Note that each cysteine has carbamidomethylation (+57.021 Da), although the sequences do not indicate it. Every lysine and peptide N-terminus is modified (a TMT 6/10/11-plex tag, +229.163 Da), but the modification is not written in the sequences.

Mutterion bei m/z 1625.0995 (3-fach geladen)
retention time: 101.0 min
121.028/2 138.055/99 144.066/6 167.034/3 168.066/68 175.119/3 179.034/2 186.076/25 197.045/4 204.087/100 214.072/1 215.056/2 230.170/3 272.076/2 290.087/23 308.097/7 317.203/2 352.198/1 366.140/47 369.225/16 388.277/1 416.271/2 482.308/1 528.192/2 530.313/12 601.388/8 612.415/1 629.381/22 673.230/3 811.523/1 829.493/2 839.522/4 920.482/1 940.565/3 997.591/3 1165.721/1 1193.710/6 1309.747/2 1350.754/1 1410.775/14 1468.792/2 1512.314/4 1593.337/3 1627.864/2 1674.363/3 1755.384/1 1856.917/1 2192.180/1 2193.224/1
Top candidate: not identified
Neutral mass: 4872.277 Da

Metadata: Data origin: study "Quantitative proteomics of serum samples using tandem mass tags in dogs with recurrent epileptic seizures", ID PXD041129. Organism: Canis lupus. The sample: material: serum. The protease here was trypsin. Instrument | Q Exactive.